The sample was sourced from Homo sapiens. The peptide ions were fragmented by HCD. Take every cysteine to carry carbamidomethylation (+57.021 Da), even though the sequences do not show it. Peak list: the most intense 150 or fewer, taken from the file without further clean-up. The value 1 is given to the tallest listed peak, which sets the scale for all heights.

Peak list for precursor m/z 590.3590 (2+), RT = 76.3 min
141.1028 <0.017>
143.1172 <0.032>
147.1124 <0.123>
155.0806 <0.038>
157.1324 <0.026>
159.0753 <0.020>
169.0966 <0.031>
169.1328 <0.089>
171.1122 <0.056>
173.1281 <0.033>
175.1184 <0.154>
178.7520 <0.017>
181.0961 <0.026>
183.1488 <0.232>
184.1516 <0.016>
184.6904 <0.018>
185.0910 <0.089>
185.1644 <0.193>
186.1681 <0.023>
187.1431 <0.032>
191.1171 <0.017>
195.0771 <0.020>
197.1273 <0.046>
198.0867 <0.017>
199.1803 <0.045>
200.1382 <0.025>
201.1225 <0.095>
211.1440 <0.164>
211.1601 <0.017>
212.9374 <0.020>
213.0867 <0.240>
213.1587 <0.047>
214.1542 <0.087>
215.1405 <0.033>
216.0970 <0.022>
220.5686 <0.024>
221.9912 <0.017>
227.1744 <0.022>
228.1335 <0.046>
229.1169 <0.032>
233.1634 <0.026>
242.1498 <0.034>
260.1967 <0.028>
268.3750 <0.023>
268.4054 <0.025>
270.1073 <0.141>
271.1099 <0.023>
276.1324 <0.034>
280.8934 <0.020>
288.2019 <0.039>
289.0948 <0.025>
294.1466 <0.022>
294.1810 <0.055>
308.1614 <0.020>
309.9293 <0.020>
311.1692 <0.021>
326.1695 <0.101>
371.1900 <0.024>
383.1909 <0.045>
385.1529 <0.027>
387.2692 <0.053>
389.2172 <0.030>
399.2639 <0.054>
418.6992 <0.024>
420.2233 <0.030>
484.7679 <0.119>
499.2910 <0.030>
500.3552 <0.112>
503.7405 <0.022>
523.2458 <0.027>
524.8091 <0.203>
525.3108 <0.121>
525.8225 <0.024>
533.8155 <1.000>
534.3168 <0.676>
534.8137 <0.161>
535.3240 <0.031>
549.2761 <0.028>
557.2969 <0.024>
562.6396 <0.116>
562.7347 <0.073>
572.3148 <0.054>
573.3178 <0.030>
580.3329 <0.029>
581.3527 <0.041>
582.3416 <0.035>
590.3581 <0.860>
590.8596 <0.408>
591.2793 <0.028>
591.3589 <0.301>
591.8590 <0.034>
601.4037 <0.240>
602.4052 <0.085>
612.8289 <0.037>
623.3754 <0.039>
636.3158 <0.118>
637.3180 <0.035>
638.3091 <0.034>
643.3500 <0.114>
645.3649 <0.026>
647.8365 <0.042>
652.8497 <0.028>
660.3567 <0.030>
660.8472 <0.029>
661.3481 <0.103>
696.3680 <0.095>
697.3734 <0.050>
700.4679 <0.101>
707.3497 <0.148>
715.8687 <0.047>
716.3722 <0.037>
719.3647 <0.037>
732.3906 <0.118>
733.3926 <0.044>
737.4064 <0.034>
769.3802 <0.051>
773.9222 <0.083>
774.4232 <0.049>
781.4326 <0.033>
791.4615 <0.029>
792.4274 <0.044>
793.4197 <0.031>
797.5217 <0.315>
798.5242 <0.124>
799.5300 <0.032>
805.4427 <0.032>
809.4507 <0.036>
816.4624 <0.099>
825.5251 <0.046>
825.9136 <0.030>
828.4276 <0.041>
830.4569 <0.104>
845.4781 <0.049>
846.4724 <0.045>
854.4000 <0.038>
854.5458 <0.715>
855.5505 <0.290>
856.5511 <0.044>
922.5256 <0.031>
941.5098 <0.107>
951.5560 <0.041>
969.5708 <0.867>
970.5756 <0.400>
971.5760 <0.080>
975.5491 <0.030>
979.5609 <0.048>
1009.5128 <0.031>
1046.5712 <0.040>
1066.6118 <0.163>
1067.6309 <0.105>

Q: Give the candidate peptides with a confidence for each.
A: LPDGPVTIVIR [0.99]

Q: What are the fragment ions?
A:
155.0806,int GP
169.1328,int PV-CO
173.1281,int VT-CO
175.1184,y1
183.1488,a2
184.1516,a2+i
185.0910,int PD-CO
185.1644,int IV-CO
186.1681,int IV-CO+i
187.1431,int TI-CO
197.1273,int PV
201.1225,int VT
211.1440,b2
213.0867,int PD
213.1587,int IV
215.1405,int TI
270.1073,int PDG
271.1099,int PDG+i
288.2019,y2
308.1614,b3-H2O
326.1695,b3
383.1909,b4
387.2692,y3
399.2639,y7^2
500.3552,y4
524.8091,y10-H2O^2
525.3108,y10-H2O^2+i
533.8155,y10^2
534.3168,y10^2+i
534.8137,y10^2+2i
581.3527,prec-H2O^2
590.3581,prec^2
590.8596,prec^2+i
591.3589,prec^2+2i
591.8590,prec^2+3i
601.4037,y5
602.4052,y5+i
700.4679,y6
797.5217,y7
798.5242,y7+i
799.5300,y7+2i
854.5458,y8
855.5505,y8+i
856.5511,y8+2i
951.5560,y9-H2O
969.5708,y9
970.5756,y9+i
971.5760,y9+2i
1066.6118,y10

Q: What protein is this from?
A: Pro-interleukin-16 (IL16, Q14005), residues 1307 to 1317.

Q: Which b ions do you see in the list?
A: b2, b3 and b4.

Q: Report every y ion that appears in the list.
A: y1, y2, y3, y4, y5, y6, y7, y8, y9 and y10.

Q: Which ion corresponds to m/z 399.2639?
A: The m/z 399.2639 peak is y7^2, meaning the last 7 residues (PVTIVIR), charge 2+.